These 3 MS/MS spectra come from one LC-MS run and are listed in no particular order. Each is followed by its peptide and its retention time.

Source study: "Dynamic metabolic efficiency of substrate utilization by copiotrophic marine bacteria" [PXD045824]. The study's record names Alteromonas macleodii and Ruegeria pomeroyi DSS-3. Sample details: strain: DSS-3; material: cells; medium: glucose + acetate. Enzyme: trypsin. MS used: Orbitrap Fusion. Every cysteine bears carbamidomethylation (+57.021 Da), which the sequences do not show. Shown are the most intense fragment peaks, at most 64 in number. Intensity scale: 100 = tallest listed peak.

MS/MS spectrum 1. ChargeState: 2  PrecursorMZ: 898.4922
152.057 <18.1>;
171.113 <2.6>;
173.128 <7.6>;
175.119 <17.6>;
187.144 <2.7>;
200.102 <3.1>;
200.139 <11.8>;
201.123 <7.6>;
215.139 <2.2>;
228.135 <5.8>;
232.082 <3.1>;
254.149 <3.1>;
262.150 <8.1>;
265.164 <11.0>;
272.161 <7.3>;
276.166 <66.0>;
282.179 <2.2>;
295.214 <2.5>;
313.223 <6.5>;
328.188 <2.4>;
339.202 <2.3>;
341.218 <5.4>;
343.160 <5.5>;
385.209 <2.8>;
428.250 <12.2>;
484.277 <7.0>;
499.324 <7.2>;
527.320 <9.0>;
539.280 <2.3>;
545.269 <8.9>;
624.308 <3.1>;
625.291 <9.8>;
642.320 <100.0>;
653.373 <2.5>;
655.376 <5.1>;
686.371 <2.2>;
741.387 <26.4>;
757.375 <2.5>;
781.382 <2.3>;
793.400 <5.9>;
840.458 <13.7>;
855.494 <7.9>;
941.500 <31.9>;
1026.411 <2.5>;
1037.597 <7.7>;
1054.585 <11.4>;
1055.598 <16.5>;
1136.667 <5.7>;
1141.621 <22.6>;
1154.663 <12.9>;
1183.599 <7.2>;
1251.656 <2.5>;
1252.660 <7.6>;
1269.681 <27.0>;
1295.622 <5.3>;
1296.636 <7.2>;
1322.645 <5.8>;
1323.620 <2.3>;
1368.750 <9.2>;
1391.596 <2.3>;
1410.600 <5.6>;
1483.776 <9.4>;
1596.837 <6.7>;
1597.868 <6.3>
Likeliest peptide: AKLDVQSLTVVPPGDTR
Assignment confidence: probable
Marked peaks:
  173.13 SL-CO internal
  175.12 y1
  187.14 LT-CO internal
  200.14 b2
  201.12 SL internal
  215.14 LT internal
  228.14 VQ internal
  276.17 y2
  295.21 b3-H2O
  313.22 b3
  328.19 LDV internal
  343.16 DVQ internal
  428.25 b4
  499.32 a5
  527.32 b5
  545.27 y5
  624.31 y6-H2O
  625.29 y6-NH3
  642.32 y6
  655.38 b6
  741.39 y7
  840.46 y8
  855.49 b8
  941.50 y9
  1037.60 b10-H2O
  1054.59 y10
  1055.60 b10
  1136.67 b11-H2O
  1141.62 y11
  1154.66 b11
  1251.66 y12-H2O
  1252.66 y12-NH3
  1269.68 y12
  1368.75 y13
  1483.78 y14
tR = 80.6 min

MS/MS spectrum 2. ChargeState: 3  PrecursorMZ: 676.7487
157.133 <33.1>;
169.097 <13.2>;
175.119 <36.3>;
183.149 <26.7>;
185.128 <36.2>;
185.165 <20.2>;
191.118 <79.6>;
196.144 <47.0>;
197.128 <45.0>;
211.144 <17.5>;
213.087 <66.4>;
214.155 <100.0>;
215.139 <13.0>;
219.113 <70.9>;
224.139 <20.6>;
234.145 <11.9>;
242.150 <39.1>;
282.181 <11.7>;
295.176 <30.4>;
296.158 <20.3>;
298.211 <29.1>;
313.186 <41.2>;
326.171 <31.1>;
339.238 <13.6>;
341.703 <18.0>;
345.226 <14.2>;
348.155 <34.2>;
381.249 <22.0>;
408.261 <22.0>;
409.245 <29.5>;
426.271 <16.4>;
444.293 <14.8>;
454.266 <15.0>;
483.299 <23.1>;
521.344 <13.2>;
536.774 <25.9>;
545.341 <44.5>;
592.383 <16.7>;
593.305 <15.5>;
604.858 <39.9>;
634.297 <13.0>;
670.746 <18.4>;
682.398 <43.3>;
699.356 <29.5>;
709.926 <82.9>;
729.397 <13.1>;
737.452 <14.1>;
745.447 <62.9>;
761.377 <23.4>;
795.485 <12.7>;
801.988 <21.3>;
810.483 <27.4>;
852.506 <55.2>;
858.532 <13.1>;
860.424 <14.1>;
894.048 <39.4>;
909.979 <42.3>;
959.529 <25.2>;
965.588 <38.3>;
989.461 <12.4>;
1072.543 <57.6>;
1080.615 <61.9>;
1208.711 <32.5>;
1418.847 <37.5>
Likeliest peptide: QIALIAPIKDLGLHTVAVR
Assignment confidence: secure
Marked peaks:
  157.13 IA-CO internal
  169.10 AP internal
  175.12 y1
  183.15 PI-CO internal
  185.13 IA internal
  211.14 PI internal
  214.16 a2
  224.14 b2-H2O
  242.15 b2
  282.18 IAP internal
  295.18 b3-H2O
  296.16 b3-NH3
  298.21 IAL internal
  313.19 b3
  339.24 PIK internal
  341.70 y6++
  345.23 y3
  408.26 b4-H2O
  409.25 b4-NH3
  426.27 b4
  444.29 y4
  454.27 PIKD internal
  483.30 y9++
  521.34 b5-H2O
  545.34 y5
  592.38 b6-H2O
  604.86 y11++
  670.75 parent-H2O+++
  682.40 y6
  709.93 y13++
  745.45 y14++
  795.49 y7
  801.99 y15++
  852.51 y8
  858.53 y16++
  894.05 y17++
  965.59 y9
  1080.62 y10
  1208.71 y11
  1418.85 y13
tR = 108.2 min

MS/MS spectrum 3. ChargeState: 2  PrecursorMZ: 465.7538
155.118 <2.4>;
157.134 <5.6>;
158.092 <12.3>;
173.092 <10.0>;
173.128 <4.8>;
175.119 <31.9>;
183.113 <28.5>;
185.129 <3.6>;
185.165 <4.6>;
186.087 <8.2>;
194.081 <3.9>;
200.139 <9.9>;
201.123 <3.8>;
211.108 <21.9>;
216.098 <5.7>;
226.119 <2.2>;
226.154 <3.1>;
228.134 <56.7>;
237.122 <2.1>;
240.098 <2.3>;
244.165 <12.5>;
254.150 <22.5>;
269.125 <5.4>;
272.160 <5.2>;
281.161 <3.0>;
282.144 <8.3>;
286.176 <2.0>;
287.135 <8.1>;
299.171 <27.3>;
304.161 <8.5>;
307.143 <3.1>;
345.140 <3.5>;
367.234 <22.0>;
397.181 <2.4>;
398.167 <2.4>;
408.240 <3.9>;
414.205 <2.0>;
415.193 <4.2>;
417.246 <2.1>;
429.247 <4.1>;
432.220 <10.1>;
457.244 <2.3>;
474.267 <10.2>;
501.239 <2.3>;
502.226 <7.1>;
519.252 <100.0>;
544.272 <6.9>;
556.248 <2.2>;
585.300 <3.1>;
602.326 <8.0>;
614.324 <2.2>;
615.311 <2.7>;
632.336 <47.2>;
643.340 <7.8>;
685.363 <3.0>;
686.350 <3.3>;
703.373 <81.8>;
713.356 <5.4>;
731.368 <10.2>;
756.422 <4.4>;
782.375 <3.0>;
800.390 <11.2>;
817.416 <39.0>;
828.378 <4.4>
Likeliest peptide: LNALSQER
Assignment confidence: secure
Marked peaks:
  157.13 AL-CO internal
  158.09 y1-NH3
  173.13 LS-CO internal
  175.12 y1
  183.11 LS-H2O internal
  185.13 AL internal
  186.09 NA internal
  200.14 a2
  201.12 LS internal
  211.11 b2-NH3
  216.10 SQ internal
  228.13 b2
  254.15 ALS-H2O internal
  272.16 ALS internal
  281.16 b3-H2O
  282.14 b3-NH3
  287.14 y2-NH3
  299.17 b3
  304.16 y2
  345.14 SQE internal
  414.21 y3-H2O
  415.19 y3-NH3
  432.22 y3
  457.24 parent-NH3++
  501.24 y4-H2O
  502.23 y4-NH3
  519.25 y4
  614.32 y5-H2O
  615.31 y5-NH3
  632.34 y5
  685.36 y6-H2O
  686.35 y6-NH3
  703.37 y6
  800.39 y7-NH3
  817.42 y7
Looks chimeric with: TALVDGQPK (2+, m/z 464.76): b2 173.09, y2 244.17, b3 286.18, y4 429.25, y5 544.27, y6 643.34, y7 756.42
tR = 40.3 min